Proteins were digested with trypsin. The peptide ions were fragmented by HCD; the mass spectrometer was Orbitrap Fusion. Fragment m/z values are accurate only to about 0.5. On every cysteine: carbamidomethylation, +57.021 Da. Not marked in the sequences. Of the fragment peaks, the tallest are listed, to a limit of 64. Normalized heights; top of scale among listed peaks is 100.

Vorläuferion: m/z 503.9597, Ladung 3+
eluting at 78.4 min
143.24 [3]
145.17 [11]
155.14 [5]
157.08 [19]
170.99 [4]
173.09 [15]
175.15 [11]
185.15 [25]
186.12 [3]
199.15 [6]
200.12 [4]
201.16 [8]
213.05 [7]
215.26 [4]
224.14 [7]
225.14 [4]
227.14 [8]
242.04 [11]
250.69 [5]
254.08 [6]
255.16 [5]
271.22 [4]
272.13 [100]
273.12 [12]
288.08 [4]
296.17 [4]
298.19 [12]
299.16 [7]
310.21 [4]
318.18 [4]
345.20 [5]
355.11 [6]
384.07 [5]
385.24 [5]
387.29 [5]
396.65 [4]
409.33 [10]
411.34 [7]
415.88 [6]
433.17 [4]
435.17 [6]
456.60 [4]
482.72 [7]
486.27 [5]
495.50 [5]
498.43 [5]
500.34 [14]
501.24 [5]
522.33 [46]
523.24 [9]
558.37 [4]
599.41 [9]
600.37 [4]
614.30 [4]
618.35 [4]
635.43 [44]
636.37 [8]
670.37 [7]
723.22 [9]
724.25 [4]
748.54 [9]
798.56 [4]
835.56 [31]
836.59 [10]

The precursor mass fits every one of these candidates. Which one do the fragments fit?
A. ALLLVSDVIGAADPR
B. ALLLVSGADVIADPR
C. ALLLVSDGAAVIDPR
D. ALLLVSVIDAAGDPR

It is C, ALLLVSDGAAVIDPR. Number of matched b and y ions: 8 for A, 8 for B, 11 for C and 7 for D.

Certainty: 99%
Peaks accounted for:
| m/z | ion |
|---|---|
| 175.15 | y1 |
| 272.13 | y2 |
| 387.29 | y3 |
| 500.34 | y4 |
| 599.41 | y5 |
| 670.37 | y6 |
| 798.56 | y8 |
| 185.15 | b2 |
| 298.19 | b3 |
| 411.34 | b4 |
| 157.08 | y1-H2O or a2 |
| 501.24 | y4 M+1 |
| 600.37 | y5 M+1 |